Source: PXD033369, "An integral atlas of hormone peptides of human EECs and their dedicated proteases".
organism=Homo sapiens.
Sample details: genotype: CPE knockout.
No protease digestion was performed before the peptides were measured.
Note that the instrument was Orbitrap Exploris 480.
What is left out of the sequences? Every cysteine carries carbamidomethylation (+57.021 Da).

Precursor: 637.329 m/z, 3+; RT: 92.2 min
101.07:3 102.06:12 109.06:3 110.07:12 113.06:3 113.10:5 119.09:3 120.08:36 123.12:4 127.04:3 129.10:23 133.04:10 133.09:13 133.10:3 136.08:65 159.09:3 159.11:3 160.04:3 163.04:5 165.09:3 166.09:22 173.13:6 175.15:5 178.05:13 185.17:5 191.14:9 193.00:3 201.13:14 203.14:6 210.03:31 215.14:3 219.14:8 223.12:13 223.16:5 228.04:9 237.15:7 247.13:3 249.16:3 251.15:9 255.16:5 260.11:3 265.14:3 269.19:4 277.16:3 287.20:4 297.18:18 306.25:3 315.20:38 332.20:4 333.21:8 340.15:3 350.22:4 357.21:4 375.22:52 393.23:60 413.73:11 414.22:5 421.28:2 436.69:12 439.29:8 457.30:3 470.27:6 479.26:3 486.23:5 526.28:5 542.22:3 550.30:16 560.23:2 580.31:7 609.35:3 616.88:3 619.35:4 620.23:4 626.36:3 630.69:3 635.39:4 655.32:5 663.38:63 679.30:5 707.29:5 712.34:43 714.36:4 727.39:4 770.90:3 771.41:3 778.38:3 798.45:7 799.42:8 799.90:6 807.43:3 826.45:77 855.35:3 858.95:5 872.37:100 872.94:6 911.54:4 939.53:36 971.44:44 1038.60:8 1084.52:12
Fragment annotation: 102.06: imm(E) | 110.07: imm(H) | 120.08: imm(F) | 133.04: imm(C(cam)) | 136.08: imm(Y) | 166.09: y1 | 223.16: a2 | 249.16: internal-LY-CO | 251.15: b2 | 260.11: internal-VC | 277.16: internal-LY | 350.22: b3 | 413.73: b7++ | 436.69: y7++ | 470.27: b8++ | 479.26: b4 | 486.23: y8++ | 526.28: y4 | 550.30: b5 | 635.39: a6 | 655.32: y5 | 663.38: b6 | 712.34: y6 | 770.90: b13++ | 798.45: a7 | 799.42: b14++ | 826.45: b7 | 855.35: y7-NH3 | 872.37: y7 | 911.54: a8 | 939.53: b8 | 971.44: y8 | 1038.60: b9 | 1084.52: y9
Best candidate: HLVEALYLVCGERGFF - 0.99
Modified residues: only the fixed ones
Calculated mass: 1908.9556 Da
Cleavages seen: 14 of 15
Measured neutral mass: 1908.965 Da
Order not fixed by the main ion series: H1-L2